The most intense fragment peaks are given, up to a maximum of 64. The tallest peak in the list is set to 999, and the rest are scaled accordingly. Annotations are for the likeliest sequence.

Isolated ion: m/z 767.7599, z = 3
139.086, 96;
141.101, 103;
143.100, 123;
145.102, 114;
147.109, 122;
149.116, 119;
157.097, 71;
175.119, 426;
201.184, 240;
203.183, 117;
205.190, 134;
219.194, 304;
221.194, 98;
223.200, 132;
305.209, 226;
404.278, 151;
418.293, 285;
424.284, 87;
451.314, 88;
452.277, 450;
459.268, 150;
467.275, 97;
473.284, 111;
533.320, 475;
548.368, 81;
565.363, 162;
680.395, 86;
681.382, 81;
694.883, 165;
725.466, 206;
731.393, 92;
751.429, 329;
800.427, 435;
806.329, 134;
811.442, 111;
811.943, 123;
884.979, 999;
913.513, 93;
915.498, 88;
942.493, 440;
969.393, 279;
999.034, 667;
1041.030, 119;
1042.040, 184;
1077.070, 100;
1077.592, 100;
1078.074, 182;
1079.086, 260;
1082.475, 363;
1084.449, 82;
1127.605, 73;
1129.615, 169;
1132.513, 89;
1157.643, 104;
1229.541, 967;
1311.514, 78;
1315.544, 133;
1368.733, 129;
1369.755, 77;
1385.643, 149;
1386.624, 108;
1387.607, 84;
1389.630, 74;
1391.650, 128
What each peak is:
y1	175.119
y4	473.284
y7	800.427
y8	913.513
y10	1157.643
y12	1368.733
y14^2+	811.442
y15^2+	884.979
y16^2+	942.493
b1	418.293
b2	533.320
b3	680.395
b5^2+	467.275
b9^2+	694.883
b10^2+	751.429
b7-17	1127.605
b15-17^2+	999.034
y14^2+ M+1	811.943
Sequence: (itraq8)-IDFPRPNPFIPTEQGLR
Match probability: 99%
PTMs: an iTRAQ 8-plex tag on the N-terminus | Theoretical neutral mass: 2300.2584 Da | Explained intensity: 41% | Cleavages seen: 9 of 16 | Residues the ladder does not order: P4-R5, P6-N7, P8-F9, P11-E13, Q14-L16

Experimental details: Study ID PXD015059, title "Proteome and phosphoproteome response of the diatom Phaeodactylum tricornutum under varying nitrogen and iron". The sample under study is from Phaeodactylum tricornutum. Recorded for this sample: material: cells. The digest was prepared with trypsin. Analysis was carried out on LTQ Orbitrap Velos.